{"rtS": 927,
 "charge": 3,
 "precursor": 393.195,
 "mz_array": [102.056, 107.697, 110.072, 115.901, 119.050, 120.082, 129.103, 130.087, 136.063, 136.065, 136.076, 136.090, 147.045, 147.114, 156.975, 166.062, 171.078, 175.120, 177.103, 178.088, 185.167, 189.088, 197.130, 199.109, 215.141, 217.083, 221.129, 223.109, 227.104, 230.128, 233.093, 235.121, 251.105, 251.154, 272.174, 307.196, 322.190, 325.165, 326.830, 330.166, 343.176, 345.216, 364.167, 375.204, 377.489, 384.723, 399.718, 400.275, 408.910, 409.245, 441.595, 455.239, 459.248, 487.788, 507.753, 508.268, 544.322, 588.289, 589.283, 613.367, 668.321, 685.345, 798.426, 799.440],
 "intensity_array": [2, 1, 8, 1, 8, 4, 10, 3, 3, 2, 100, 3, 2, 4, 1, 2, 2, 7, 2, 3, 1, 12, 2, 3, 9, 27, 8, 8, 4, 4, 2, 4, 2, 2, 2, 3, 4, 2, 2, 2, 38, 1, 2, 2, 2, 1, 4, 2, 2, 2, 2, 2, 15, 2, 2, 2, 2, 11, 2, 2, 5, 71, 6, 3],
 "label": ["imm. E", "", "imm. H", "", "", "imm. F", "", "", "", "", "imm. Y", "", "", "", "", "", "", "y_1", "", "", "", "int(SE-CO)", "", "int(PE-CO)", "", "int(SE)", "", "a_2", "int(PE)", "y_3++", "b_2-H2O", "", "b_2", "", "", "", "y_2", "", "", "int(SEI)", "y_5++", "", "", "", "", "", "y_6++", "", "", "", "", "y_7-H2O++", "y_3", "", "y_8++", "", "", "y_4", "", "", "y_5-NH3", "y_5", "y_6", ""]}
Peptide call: YSEIPEHFR
Estimated probability: 99%
PTMs: none
Elemental formula: C54H76N14O16
Intensity explained: 76%
Bonds covered: 8 of 8
Protein's organism: Acididesulfobacillus acetoxydans

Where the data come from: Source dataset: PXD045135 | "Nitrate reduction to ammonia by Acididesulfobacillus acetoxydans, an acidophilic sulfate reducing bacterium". Taxon: Acididesulfobacillus acetoxydans. The sample: strain: DSM 29876; material: cells; medium: anoxic basal medium with glycerol and yeast extract; time: mid-exponential phase; treatment: nitrate as electron acceptor (20 mM nitrate). Digest: trypsin. Run on Orbitrap Exploris 480, fragmented with HCD.